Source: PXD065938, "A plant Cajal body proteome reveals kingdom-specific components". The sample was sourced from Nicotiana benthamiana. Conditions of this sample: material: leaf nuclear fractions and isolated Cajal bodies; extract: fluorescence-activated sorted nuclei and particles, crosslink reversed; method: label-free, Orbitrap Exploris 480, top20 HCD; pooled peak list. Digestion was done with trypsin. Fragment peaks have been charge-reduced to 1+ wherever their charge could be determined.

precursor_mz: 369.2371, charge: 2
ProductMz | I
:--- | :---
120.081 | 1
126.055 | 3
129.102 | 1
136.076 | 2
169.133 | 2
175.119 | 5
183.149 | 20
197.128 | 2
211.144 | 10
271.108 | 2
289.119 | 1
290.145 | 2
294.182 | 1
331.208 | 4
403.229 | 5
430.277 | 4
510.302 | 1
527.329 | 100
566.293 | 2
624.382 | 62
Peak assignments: {"y1 +R": 175.119, "y3 +VG": 331.208, "y4 +V": 430.277, "y5 +P": 527.329, "y6 +P": 624.382, "b2 +LP": 211.144, "y5-NH3": 510.302, "a2": 183.149, "int PV-CO": 169.133, "int PV": 197.128, "int PPV": 294.182}
Suggested sequence: LPPVVGR
Conf.: probable, 90%
Molecular formula: C34H60N10O8
Calculated mass: 736.4596 Da
Precursor mass error: +0.1 ppm
Share of listed intensity explained: 92%
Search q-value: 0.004
Order not shown by the fragments: V5-G6